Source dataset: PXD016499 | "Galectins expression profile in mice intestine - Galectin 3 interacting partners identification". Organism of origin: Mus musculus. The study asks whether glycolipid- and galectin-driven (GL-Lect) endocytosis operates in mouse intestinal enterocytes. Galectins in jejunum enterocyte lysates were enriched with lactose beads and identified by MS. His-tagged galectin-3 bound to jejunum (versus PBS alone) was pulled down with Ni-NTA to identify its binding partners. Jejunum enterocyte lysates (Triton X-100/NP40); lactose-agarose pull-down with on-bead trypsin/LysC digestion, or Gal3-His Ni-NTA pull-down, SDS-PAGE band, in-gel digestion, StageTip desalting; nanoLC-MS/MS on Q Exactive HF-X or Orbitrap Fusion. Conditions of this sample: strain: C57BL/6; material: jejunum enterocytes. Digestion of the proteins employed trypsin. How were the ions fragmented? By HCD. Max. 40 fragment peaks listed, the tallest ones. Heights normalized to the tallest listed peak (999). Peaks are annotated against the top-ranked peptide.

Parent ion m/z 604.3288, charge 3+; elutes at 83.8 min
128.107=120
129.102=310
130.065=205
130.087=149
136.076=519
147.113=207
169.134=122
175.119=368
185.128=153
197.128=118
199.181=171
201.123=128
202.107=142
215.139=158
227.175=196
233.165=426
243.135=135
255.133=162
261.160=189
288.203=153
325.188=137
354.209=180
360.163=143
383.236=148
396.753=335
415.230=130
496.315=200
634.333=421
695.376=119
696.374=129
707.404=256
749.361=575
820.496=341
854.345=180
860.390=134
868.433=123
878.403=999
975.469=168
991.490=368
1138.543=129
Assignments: 175.119 -> y(1), 199.181 -> internal II-CO, 215.139 -> internal IE-CO, 227.175 -> internal II, 243.135 -> internal IE, 255.133 -> b(2), 288.203 -> y(2), 325.188 -> internal IPGG, 354.209 -> b(7)²⁺, 496.315 -> b(4), 634.333 -> y(5), 707.404 -> b(7), 749.361 -> y(6), 820.496 -> b(8), 860.390 -> y(7)-H2O, 878.403 -> y(7), 991.490 -> y(8)
Peptide call: [Delta:H(2)C(2)]-VEKIPGGIIEDSC[Carbamidomethyl]VLR
Estimated probability: 0.85
Next best: other (confidence 0.15)
Modifications: an acetaldehyde adduct on the N-terminus and carbamidomethylation on C13 | Monoisotopic mass: 1809.9659 Da | Mass error: -0.7 ppm | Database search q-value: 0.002 | From protein: T-complex protein 1 subunit gamma (Cct3, P80318) | Residues: 201-216 | Precursor neutral mass: 1809.965 Da